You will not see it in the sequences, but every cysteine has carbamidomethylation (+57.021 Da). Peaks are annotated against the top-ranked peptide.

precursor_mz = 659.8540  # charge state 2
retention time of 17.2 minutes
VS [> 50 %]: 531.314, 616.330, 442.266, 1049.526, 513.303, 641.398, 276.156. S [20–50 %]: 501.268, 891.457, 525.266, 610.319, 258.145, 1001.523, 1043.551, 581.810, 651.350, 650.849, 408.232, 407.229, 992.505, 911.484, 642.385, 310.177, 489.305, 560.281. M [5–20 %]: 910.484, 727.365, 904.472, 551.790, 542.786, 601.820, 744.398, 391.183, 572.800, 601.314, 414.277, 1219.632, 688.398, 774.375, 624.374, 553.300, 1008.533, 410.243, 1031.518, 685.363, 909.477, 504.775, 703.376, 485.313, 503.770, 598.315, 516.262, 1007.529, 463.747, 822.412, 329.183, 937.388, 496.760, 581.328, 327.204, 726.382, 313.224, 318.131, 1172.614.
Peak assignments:
276.16: y2 +EK
391.18: y3 +D
616.33: y5 +PK
891.46: y7 +FQ
992.51: y8 +T
496.76: y8++
1049.53: y9 +G
525.27: y9++
581.81: y10++ +I
1219.63: y11 +G
610.32: y11++
327.20: b4
703.38: b7 +TFQ
1043.55: b10 +PKD
258.15: y2-H2O
501.27: y4-H2O
598.32: y5-H2O
726.38: y6-H2O
727.37: y6-NH3
1031.52: y9-H2O
516.26: y9-H2O++
572.80: y10-H2O++
601.31: y11-H2O++
410.24: b5-H2O
685.36: b7-H2O
650.85: precursor-H2O++
329.18: GIGT internal
601.82: y11-H2O++ iso1
651.35: precursor-H2O++ iso1
Proposed sequence: VGIGTFQPKDEK
Assignment confidence: 99%
Theoretical neutral mass: 1317.6929 Da; Mass error: +0.4 ppm; Bond coverage: 8 of 11; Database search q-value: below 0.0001; Protein: PrkA protein (prkA, Q1D060)

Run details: Source organism: Myxococcus xanthus DK 1622. Recorded for this sample: strain: DK1622 background; material: cells. Proteolysis was carried out with trypsin. Instrument: Orbitrap Exploris 480, HCD.